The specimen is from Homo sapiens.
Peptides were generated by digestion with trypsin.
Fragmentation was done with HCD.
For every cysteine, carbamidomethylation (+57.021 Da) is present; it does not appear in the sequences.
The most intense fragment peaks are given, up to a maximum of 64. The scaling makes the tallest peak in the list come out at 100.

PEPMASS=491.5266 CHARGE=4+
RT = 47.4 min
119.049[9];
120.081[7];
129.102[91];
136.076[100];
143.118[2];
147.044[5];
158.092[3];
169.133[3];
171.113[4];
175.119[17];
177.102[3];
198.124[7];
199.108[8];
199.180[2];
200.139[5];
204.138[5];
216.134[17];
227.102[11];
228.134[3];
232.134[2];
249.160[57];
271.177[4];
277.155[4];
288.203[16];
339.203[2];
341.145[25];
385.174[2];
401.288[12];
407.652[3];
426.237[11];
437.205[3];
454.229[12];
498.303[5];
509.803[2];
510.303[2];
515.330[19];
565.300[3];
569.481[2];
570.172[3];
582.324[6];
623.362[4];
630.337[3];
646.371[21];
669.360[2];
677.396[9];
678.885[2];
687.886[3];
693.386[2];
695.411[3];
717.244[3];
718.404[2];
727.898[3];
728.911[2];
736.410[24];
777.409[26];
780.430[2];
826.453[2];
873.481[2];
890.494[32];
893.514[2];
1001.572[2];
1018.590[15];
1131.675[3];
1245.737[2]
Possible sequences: {"YISKPENLKLMMNLLR": 0.99}
Monoisotopic mass: 1962.0795 Da | Precursor error: -1.1 ppm | Cleavages seen: 13 of 15 | Neutral mass: 1962.077 Da | Order not fixed by the main ion series: Y1-I2, S3-K4
Annotated peaks: 136.076 immonium Y; 249.160 a2; 890.494 y7; 777.409 y6; 341.145 int. PEN; 736.410 y12 2+; 646.371 y5; 515.330 y4; 216.134 int. SK; 175.119 y1; 288.203 y2; 1018.590 y8; 454.229 int. PENL; 401.288 y3; 227.102 int. PE; 199.108 int. PE-CO; 198.124 int. SK-H2O; 582.324 int. PENLK; 200.139 int. NL-CO; 498.303 y4-NH3; 623.362 y10 2+; 277.155 b2; 271.177 y2-NH3; 727.898 y12-NH3 2+; 1131.675 y9; 687.886 y11 2+; 228.134 int. NL; 158.092 y1-NH3; 695.411 int. PENLKL; 678.885 y11-H2O 2+; 510.303 y8 2+ M+1; 509.803 y8 2+; 1001.572 y8-NH3